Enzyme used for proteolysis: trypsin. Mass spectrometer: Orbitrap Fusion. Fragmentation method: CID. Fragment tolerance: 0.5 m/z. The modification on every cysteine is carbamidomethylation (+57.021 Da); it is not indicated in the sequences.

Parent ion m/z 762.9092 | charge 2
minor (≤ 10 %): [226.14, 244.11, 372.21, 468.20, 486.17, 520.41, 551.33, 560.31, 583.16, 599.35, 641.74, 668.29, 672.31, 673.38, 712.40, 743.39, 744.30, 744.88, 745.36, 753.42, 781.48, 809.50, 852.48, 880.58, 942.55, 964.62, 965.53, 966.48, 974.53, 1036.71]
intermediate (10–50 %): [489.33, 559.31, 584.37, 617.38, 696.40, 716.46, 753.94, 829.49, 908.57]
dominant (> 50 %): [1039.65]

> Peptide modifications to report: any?
Yes, list cyclisation to pyroglutamate on the N-terminus.

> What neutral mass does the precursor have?
Neutral mass = 2 × (m/z − 1.00728) = 1523.804 Da.

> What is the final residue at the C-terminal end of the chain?
Arginine, i.e. R.

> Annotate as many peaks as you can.
1039.65: y10, 617.38: y6, 829.49: y8, 716.46: y7, 753.94: precursor-H2O²⁺, 489.33: y5, 696.40: b6, 584.37: y11²⁺, 908.57: b8, 226.14: b2-NH3, 809.50: b7, 942.55: y9, 468.20: b4-H2O, 1036.71: b9, 781.48: a7, 486.17: b4, 599.35: y6-H2O, 583.16: b5, 520.41: y10²⁺, 880.58: a8

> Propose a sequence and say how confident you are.
[Gln->pyro-Glu]-QMDKPILVQGGSLR - 0.99

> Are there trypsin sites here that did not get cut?
No.